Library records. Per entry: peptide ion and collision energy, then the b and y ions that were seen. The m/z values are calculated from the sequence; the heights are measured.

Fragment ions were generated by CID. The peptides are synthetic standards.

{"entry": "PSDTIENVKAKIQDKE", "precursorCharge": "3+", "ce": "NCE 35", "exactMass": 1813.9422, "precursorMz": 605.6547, "mz": [185.092,276.155,300.119,391.182,401.167,416.232,480.280,492.753,514.251,519.241,528.272,529.814,586.835,592.320,632.325,643.293,648.862,651.357,707.899,712.891,757.336,758.422,760.420,770.404,815.936,831.457,834.452,856.405,859.452,959.552,984.500,1172.663], "I": [0.030,0.090,0.060,0.040,0.040,0.040,0.050,0.020,0.080,0.080,0.070,0.040,0.110,0.050,0.080,0.050,0.020,0.160,0.220,0.040,0.060,0.390,0.080,0.240,0.770,0.160,0.250,0.090,1.000,0.060,0.020,0.010], "ion": ["b2","y2","b3","y3","b4","y7++","y8++","b9++","b5","y4","b10++","y9++","y10++","b11++","y5","b6","b12++","y11++","y12++","b13++","b7","y13++","y6","b14++","y14++","y7","b15++","b8","y15++","y8","b9","y10"]}

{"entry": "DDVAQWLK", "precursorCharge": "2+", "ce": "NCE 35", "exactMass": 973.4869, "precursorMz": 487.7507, "mz": [147.113,231.061,260.197,330.130,372.724,401.167,430.237,446.276,529.225,574.335,645.372,715.305,744.440,828.389], "I": [0.050,0.210,0.060,0.380,0.140,0.170,0.020,0.170,0.080,0.300,1.000,0.060,0.420,0.220], "ion": ["y1","b2","y2","b3","y6++","b4","y7++","y3","b5","y4","y5","b6","y6","b7"]}

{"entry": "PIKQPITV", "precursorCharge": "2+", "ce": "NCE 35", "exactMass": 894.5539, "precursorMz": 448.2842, "mz": [211.144,219.134,332.218,339.239,343.216,389.745,399.758,429.271,467.298,557.329,564.350,677.434,685.424,778.482,798.508], "I": [0.280,0.490,0.020,0.300,0.040,0.990,0.030,0.170,0.190,0.120,0.020,0.690,1.000,0.070,0.120], "ion": ["b2","y2","y3","b3","y6++","b7++","y7++","y4","b4","y5","b5","b6","y6","b7","y7"]}

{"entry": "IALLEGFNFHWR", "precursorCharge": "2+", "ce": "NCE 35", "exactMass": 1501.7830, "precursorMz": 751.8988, "mz": [298.213,361.198,411.297,482.233,498.257,540.339,546.754,597.361,603.296,645.326,659.838,695.357,759.369,858.472,906.437,963.458,1005.540,1092.501,1142.599,1205.585,1318.669,1328.679], "I": [0.160,0.240,0.030,0.050,0.250,0.050,0.090,0.020,0.320,0.200,0.620,0.220,0.210,0.030,0.210,1.000,0.070,0.700,0.230,0.170,0.050,0.080], "ion": ["b3","y2","b4","y7++","y3","b5","y8++","b6","y9++","y4","y10++","y11++","y5","b8","y6","y7","b9","y8","b10","y9","y10","b11"]}

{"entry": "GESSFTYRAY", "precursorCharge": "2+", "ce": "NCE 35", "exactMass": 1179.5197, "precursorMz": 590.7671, "mz": [182.081,187.071,253.118,274.103,361.135,409.219,410.703,464.712,497.735,500.230,508.204,562.256,572.283,609.251,673.330,772.315,820.399,907.431,928.416,994.463,999.453], "I": [0.150,0.080,0.320,0.080,0.050,0.320,0.020,0.060,0.420,0.300,0.260,0.040,0.930,0.090,1.000,0.100,0.380,0.230,0.670,0.310,0.520], "ion": ["y1","b2","y2","b3","b4","y3","y6++","b8++","y8++","b9++","b5","y9++","y4","b6","y5","b7","y6","y7","b8","y8","b9"]}

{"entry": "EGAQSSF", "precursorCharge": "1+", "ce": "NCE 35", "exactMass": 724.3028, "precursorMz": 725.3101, "mz": [258.108,340.150,386.167,468.209,473.199,539.246,560.231,596.267], "I": [0.025,0.088,0.488,0.300,0.363,0.112,1.000,0.050], "ion": ["b3","y3","b4","y4","b5","y5","b6","y6"]}

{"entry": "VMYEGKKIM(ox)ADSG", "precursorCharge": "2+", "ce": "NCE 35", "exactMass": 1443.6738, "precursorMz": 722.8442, "mz": [231.116,394.180,475.262,526.258,584.299,607.790,609.255,641.812,673.310,737.350,836.433,865.445,922.466,949.518,1051.509,1096.553,1214.572], "I": [0.080,0.080,0.040,0.120,0.120,0.840,0.240,1.000,0.200,0.080,0.120,0.080,0.280,0.120,0.160,0.120,0.200], "ion": ["b2","b3","b8++","y10++","b10++","y11++","y6","b11++","y12++","y7","b7","y8","y9","b8","y10","b9","y11"]}